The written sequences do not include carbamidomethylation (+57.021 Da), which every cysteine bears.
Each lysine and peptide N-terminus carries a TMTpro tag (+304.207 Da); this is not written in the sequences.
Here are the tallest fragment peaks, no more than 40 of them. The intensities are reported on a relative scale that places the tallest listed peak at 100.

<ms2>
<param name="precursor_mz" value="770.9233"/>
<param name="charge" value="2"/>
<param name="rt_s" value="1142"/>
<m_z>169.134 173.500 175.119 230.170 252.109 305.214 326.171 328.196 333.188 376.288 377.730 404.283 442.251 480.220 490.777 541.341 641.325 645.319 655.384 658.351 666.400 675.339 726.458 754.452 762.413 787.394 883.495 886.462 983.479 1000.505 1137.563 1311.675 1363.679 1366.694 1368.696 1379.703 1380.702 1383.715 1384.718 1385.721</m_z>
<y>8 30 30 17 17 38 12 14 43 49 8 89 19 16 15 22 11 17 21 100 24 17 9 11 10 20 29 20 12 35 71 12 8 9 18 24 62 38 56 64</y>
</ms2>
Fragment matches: 175.119 (y1+), 252.109 (internal HN), 305.214 (cleaved tag), 326.171 (internal VEP), 333.188 (y3+), 376.288 (a1+), 404.283 (b1+), 442.251 (b5++), 480.220 (internal HNVE), 490.777 (b6++), 541.341 (b2+), 641.325 (y6-NH3+), 655.384 (b3+), 658.351 (y6+), 726.458 (a4+), 754.452 (b4+), 762.413 (precursor-NH3++), 787.394 (y7+), 883.495 (b5+), 886.462 (y8+), 983.479 (y9-NH3+), 1000.505 (y9+), 1137.563 (y10+)
Best hit: VHNVEPVESAR 99%
Modified residues: only the fixed ones | Elemental formula: C60[13C]7H110N18[15N]2O21 | Calculated monoisotopic mass: 1539.8330 Da | Protein: Nucleobindin-2 (Nucb2, Q9JI85) | Position in protein: 34-44 | Residues whose order the peaks leave open: V7-E8, S9-A10

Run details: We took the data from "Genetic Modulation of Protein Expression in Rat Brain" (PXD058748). Organism(s): Rattus norvegicus. The sample: material: whole brain. Protein digestion was performed with trypsin. Acquired on Orbitrap Fusion with HCD.